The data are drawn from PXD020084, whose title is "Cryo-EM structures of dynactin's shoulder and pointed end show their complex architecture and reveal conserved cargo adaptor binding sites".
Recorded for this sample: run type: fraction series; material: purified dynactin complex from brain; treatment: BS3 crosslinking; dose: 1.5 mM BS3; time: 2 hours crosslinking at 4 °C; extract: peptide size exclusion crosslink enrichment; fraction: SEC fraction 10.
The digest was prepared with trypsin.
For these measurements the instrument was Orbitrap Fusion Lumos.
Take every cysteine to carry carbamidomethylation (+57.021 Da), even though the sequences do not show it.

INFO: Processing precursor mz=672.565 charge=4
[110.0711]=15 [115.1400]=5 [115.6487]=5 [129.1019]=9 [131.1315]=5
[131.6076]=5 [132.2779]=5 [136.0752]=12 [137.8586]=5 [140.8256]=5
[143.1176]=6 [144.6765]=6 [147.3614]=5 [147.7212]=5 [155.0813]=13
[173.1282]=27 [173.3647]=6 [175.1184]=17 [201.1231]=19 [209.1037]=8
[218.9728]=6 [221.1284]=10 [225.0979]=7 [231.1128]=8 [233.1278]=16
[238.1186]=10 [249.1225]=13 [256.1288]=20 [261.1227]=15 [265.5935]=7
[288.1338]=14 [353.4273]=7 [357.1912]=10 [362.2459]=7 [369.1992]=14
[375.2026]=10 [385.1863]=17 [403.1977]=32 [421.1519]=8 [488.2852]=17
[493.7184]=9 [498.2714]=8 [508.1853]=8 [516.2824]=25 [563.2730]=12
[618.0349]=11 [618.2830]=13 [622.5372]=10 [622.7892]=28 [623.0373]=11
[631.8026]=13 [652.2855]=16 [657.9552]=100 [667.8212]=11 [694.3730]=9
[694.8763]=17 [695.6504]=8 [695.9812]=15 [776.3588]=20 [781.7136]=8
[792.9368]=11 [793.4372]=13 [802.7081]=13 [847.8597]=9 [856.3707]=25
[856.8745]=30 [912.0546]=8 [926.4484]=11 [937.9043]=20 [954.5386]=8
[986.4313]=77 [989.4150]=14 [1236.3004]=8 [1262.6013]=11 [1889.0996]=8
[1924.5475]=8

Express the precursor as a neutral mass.
It comes to 2686.231 Da, via (m/z − 1.00728) × 4.

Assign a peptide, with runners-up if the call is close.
{"VTPGTFIPYCSMAHAQLCFHGHR": "almost certain, 99%"}

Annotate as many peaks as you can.
110.07  H immonium
136.08  Y immonium
173.13  a2
175.12  y1
201.12  b2
238.12  internal TPG-H2O
256.13  internal TPG
369.20  y3
403.20  internal PGTF
421.15  internal PYC
508.19  internal PYCS
516.28  internal PGTFI
563.27  y9 2+
622.54  y21 4+
622.79  y21 4+ isotope
623.04  y21 4+ 2nd isotope
631.80  y10 2+
657.96  y16 3+
695.65  y17 3+
695.98  y17 3+ isotope
776.36  y13 2+
847.86  y14-NH3 2+
856.37  y14 2+
856.87  y14 2+ isotope
926.45  y7
937.90  y15 2+
986.43  y16 2+
1262.60  y10